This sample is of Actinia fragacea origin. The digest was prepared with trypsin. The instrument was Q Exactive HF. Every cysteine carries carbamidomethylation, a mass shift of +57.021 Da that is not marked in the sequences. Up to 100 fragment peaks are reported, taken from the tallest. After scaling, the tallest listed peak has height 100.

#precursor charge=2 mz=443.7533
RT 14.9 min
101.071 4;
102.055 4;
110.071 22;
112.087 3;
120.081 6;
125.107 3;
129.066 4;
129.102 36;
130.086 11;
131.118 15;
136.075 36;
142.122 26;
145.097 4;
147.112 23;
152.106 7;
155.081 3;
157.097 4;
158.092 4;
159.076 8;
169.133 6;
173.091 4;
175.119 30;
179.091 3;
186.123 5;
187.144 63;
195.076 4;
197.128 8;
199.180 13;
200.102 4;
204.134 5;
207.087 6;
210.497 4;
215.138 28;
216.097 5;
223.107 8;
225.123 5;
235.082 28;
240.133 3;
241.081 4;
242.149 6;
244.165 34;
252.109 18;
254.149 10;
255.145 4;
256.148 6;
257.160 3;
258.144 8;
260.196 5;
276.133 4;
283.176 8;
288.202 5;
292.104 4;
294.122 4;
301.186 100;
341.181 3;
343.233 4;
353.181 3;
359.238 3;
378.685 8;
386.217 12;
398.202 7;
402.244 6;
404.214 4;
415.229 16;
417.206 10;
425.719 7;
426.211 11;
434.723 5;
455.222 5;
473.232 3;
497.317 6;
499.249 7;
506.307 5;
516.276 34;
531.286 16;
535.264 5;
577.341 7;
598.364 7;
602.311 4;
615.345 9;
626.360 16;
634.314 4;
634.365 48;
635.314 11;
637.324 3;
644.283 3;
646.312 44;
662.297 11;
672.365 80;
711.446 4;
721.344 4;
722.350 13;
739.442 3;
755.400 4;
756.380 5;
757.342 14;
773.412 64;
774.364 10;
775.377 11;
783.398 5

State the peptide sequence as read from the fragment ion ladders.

The neutral mass calculated from the precursor m/z 443.7533 and charge 2+ is 885.492 Da.

Reading the y ions from the C-terminus, with water plus a proton (19.018) as the start:
y1 147.112: +128.094 = K
y2 204.134: +57.022 = G
y3 301.186: +97.052 = P
y4 415.229: +114.043 = N
y5 516.276: +101.047 = T
y6 615.345: +99.069 = V
y7 672.365: +57.020 = G
y8 773.412: +101.047 = T
Step from the last y ion to MH+: 113.09 = L/I

Record: peptide ITGVTNPGK, matched; mass 885.492 Da, calculated. Caveat: nothing in these steps tells L from I.

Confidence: 0.99
Peak annotations:
ion	m/z
y_1	147.11
y_2	204.13
y_3	301.19
y_4	415.23
y_5	516.28
y_6	615.35
y_7	672.37
y_8	773.41
b_2	215.14
y_1-H2O	129.10
y_1-NH3	130.09
y_2-H2O	186.12
y_3-H2O	283.18
y_4-NH3	398.20
y_5-NH3	499.25
y_8-H2O	755.40
y_8-NH3	756.38
b_2-H2O	197.13
b_3-H2O	254.15
a_2	187.14
a_3	244.17
internal PG	155.08
internal GV	157.10
internal TG	159.08
internal TN	216.10
internal TGV-H2O	240.13
internal TGV	258.14
Probable co-eluting peptide: NHGAFLAR [z=2] - y_1 175.12, b_2 252.11, y_3 359.24, y_4 506.31, y_5 577.34, y_6 634.37